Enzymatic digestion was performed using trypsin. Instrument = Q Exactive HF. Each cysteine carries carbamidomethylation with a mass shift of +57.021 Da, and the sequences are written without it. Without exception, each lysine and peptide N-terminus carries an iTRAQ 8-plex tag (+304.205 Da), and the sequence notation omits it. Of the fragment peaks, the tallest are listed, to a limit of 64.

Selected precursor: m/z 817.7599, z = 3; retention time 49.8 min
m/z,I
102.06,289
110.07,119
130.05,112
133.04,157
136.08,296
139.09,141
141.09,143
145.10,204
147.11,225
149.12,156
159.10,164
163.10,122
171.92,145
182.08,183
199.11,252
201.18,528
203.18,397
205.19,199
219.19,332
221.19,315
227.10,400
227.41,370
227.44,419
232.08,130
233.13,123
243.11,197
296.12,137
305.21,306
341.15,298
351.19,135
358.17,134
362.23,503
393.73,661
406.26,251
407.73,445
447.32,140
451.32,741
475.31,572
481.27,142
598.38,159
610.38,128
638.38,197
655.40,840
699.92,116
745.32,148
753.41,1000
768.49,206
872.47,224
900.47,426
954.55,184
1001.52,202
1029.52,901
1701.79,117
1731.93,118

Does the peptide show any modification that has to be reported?
The answer is no.

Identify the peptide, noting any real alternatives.
GLYDFEPENQGELGFK
Confidence: 0.99

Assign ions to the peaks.
451.32 y1 | 598.38 y2 | 655.40 y3 | 768.49 y4 | 954.55 y6 | 362.23 b1 | 475.31 b2 | 638.38 b3 | 753.41 b4 | 900.47 b5 | 1029.52 b6 | 447.32 a2 | 610.38 a3 | 872.47 a5 | 1001.52 a6 | 227.10 internal EP | 102.06 imm(E) | 136.08 imm(Y) | 305.21 cleaved tag